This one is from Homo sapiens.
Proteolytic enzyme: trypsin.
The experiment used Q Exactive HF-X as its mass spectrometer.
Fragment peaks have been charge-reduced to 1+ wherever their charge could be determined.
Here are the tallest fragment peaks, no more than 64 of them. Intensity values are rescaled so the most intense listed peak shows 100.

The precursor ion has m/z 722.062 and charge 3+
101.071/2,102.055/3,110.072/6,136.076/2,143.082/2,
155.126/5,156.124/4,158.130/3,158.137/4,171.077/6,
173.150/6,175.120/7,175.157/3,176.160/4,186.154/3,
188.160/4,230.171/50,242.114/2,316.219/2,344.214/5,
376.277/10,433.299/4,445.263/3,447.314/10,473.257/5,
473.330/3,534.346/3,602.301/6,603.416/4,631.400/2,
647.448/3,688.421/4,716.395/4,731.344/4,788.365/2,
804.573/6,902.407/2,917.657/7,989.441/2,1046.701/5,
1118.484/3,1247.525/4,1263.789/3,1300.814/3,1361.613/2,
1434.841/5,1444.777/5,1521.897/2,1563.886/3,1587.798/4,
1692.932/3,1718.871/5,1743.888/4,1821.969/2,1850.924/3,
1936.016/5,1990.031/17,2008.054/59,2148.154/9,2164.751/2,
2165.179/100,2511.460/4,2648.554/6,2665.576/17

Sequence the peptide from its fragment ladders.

The precursor at m/z 722.062, charge 3+, has a neutral mass of 2163.164 Da.

y ions read from the C-terminal end; the starting point is water plus a proton (19.018):
y1 376.277: +357.259 = K(+229.16)
y2 447.314: +71.037 = A
y3 804.573: +357.259 = K(+229.16)
y4 917.657: +113.084 = L/I
y5 1046.701: +129.044 = E
What remains between the final y ion and the whole peptide (MH+)? 1117.47 = an unassigned stretch

b ladder as read from the N-terminus, with a proton (1.007) as the base:
b1 344.214: +343.207 = N with the terminal +229.16
b2 473.257: +129.043 = E
b3 602.301: +129.044 = E
b4 731.344: +129.043 = E
b5 788.365: +57.021 = G
b6 902.407: +114.042 = N
b7 989.441: +87.034 = S
b8 1118.484: +129.043 = E
b9 1247.525: +129.041 = E

matched_peptide = (+229.16)-NEEEGNSEEIK(+229.16)AK(+229.16); calculated_mass = 2163.163 Da. The ladders do not distinguish L from I.

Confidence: near certain
Ions assigned: 230.171 tag ion, 447.314 y2, 376.277 y1, 917.657 y4, 804.573 y3, 602.301 b3, 344.214 b1, 1046.701 y5, 473.257 b2, 1247.525 b9, 716.395 p-NH3(3+), 731.344 b4, 1118.484 b8, 445.263 a2, 102.055 immonium E, 902.407 b6, 989.441 b7, 788.365 b5, 316.219 a1